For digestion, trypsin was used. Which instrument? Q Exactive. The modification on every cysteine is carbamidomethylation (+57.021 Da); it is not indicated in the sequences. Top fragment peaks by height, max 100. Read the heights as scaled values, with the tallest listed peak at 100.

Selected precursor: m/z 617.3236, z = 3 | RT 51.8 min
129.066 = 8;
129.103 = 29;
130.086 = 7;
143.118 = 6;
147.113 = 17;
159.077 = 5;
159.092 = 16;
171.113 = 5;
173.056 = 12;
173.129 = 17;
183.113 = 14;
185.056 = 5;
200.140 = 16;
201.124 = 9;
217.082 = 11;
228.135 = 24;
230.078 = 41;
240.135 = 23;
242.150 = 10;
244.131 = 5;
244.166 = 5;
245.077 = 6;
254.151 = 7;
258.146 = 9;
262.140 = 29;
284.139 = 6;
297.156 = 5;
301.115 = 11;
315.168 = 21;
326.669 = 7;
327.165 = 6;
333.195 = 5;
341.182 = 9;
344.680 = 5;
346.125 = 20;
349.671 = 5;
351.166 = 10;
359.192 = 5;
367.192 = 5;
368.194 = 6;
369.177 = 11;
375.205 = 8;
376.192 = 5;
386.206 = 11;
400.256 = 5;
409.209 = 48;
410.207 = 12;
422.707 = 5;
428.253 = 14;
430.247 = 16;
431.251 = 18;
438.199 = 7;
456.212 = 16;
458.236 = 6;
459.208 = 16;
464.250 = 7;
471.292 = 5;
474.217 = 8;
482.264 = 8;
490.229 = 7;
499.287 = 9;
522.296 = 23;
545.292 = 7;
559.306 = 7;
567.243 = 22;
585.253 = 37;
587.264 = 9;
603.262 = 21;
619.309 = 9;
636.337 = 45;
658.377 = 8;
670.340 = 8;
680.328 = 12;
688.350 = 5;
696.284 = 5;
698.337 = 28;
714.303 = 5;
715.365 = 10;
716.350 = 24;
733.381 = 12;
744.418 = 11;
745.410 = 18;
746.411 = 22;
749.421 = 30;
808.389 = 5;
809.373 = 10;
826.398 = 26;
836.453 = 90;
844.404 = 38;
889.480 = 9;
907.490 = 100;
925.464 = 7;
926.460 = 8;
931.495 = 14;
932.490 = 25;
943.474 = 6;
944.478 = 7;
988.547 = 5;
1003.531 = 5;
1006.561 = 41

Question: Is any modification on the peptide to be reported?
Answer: No modifications to list.

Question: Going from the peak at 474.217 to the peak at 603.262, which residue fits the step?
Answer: Measured gap 129.045 versus residue mass 129.043: a match to glutamate (E).

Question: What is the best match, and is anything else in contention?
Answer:
1) EKTDELQVASLNLFDK (0.99)

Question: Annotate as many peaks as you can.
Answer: y1 +K (147.113); y2 +D (262.140); y3 +F (409.209); y4 +L (522.296); y5 +N (636.337); y6 +L (749.421); y7 +S (836.453); y8 +A (907.490); y9 +V (1006.561); b2 +EK (258.146); b3 +T (359.192); b4 +D (474.217); b5 +E (603.262); b6 +L (716.350); b7 +Q (844.404); b7^2 (422.707); b8 +V (943.474); y1-18 (129.103); y1-17 (130.086); y2-18 (244.131); y5-17 (619.309); y8-18 (889.480); y9-18 (988.547); y10-17^2 (559.306); b2-18 (240.135); b3-18 (341.182); b4-18 (456.212); b5-18 (585.253); b6-18 (698.337); b6-18^2 (349.671); b7-18 (826.398); b8-18 (925.464); a6 (688.350); internal VA-28 (143.118); internal AS (159.077); internal VA (171.113); internal SL-28 (173.129); internal SL-18 (183.113); internal QV-28 (200.140); internal SL (201.124); internal TD (217.082); internal QV (228.135); internal LQ (242.150); internal DE (245.077); internal SLN-18 (297.156); internal SLN (315.168); internal TDE (346.125); internal NLF (375.205); internal QVAS (386.206); internal SLNL (428.253); internal TDEL (459.208); internal NLFD (490.229); b8-18 iso1 (926.460)